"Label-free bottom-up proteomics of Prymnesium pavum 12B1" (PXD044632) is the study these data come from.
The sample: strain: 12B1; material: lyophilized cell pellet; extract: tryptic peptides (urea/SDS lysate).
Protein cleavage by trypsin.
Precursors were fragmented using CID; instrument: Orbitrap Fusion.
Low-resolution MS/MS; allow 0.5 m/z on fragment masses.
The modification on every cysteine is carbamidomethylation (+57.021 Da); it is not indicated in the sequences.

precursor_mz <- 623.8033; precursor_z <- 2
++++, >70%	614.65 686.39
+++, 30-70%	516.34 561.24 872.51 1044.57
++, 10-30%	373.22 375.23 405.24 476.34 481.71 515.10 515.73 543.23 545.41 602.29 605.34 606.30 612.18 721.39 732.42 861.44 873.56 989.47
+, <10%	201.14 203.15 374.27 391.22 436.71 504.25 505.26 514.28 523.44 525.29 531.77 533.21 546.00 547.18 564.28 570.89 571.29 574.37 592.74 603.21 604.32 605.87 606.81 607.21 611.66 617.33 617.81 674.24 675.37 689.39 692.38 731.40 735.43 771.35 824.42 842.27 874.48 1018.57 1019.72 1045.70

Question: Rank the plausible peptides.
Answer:
  TTGDWPLATER	0.99

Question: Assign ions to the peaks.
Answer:
- 203.15: b(2)
- 375.23: b(4)
- 405.24: y(3)
- 476.34: y(4)
- 543.23: b(5)-18
- 561.24: b(5)
- 571.29: y(5)-18
- 614.65: precursor-18(2+)
- 686.39: y(6)
- 771.35: b(7)
- 824.42: b(8)-18
- 872.51: y(7)
- 873.56: y(7) iso1
- 1044.57: y(9)
- 1045.70: y(9) iso1